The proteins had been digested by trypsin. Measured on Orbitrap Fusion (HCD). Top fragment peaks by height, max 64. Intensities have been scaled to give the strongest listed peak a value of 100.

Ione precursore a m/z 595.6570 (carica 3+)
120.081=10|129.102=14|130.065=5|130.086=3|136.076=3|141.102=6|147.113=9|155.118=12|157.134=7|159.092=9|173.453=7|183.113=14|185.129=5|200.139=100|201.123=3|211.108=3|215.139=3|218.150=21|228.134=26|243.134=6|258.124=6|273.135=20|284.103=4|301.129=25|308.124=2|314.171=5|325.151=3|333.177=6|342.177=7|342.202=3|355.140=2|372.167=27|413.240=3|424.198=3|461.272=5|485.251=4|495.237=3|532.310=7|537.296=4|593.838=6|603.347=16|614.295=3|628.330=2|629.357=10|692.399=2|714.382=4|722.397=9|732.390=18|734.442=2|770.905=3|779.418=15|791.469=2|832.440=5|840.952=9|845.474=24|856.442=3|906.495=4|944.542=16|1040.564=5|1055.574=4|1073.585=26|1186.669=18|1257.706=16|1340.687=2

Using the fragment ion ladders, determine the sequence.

For precursor m/z 595.6570 and charge 3+: neutral mass 1783.949 Da.

y ladder, read from the C-terminal end, beginning with water plus a proton (19.018):
y1 147.113: +128.095 = K
y2 218.150: +71.037 = A
y3 333.177: +115.027 = D
y4 461.272: +128.095 = K
y5 532.310: +71.038 = A
y6 603.347: +71.037 = A
y7 732.390: +129.043 = E
y8 845.474: +113.084 = L/I
y9 944.542: +99.068 = V
y10 1073.585: +129.043 = E
y11 1186.669: +113.084 = L/I
y12 1257.706: +71.037 = A
Gap from the last y ion to MH+: 527.25 = an open gap

Stepping through the b ions from the N-terminus, beginning from a proton (1.007):
b2 228.134: +227.127 = a gap consistent with A + R, or L/I + N, or Q + V
b3 342.177: +114.043 = N

Joining the ladders at b 342.177 and y 1257.706: 186.08 = W

So far the sequence reads <gap 227.127>NWALEVLEAAKDAK, with masses in place of the unread parts. Any L could be I.

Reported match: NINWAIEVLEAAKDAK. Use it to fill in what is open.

Gap 227.127 -> NI (227.127)
The whole peptide comes to 1783.947 Da, against 1783.949 measured.

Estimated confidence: very strong
Labelled peaks: {"y1-18": 129.102, "y1-17": 130.086, "y1": 147.113, "internal AI-28": 157.134, "immonium W": 159.092, "internal AI": 185.129, "a2": 200.139, "y2-17": 201.123, "b2-17": 211.108, "internal IE-28": 215.139, "y2": 218.150, "b2": 228.134, "internal IE": 243.134, "internal WA": 258.124, "internal NW-28": 273.135, "internal NW": 301.129, "internal AIE": 314.171, "b3-17": 325.151, "y3": 333.177, "b3": 342.177, "internal IEV": 342.202, "internal NWA": 372.167, "internal AIEV": 413.240, "y4": 461.272, "internal INWA": 485.251, "y5": 532.310, "y10^2": 537.296, "y11^2": 593.838, "y6": 603.347, "y12^2": 629.357, "y7-18": 714.382, "y13^2": 722.397, "y7": 732.390, "y14-17^2": 770.905, "y14^2": 779.418, "y8": 845.474, "y9": 944.542, "y10-18": 1055.574, "y10": 1073.585, "y11": 1186.669, "y12": 1257.706}